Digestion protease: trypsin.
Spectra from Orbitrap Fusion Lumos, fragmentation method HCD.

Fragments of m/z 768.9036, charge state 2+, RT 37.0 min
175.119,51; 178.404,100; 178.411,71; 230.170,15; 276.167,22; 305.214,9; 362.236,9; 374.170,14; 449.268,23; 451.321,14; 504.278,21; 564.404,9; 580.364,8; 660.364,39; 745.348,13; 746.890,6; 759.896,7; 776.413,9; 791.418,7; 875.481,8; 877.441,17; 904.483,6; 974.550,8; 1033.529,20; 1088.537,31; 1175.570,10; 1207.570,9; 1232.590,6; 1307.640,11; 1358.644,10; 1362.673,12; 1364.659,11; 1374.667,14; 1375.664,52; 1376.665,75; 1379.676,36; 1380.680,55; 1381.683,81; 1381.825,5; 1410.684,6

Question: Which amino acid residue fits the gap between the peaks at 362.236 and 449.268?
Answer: Subtraction gives 87.032, which matches the residue mass of serine (S) (87.032).

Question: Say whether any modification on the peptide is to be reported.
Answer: Yes, it carries a TMTpro tag on the N-terminus.

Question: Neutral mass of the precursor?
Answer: The neutral mass is 1535.793 Da, from (m/z − 1.00728) × 2.

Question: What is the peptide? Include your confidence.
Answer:
- [+304.2071]-GSPNPFEITDR | 0.99

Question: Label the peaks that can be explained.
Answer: 175.119 y1, 504.278 y4, 877.441 y7, 1088.537 y9, 1175.570 y10, 362.236 b1, 449.268 b2, 660.364 b4, 904.483 b6, 1033.529 b7, 374.170 y3-NH3, 759.896 precursor-H2O++, 305.214 cleaved tag

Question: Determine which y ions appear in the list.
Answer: y1, y4, y7, y9 and y10.